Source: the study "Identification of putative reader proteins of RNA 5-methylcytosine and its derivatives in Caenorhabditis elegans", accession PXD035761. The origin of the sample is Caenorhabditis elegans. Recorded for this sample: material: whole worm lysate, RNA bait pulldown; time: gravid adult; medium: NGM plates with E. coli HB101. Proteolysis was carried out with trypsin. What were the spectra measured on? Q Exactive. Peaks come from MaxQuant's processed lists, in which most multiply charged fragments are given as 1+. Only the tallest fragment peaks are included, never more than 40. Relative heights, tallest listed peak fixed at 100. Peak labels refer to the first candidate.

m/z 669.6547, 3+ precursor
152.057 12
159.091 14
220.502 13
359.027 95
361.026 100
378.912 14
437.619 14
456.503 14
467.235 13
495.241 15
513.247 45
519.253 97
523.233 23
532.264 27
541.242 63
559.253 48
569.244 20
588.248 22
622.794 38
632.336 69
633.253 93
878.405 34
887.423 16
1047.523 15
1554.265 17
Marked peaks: 513.247 -> b4-NH3, 519.253 -> y4, 622.794 -> b10++, 632.336 -> y5, 878.405 -> y7, 887.423 -> b7
Ranking:
1) FPERIDELEDMLTENR (fairly high)
Mods: none | Chemical formula: C85H135N23O31S | Protein's organism: Caenorhabditis elegans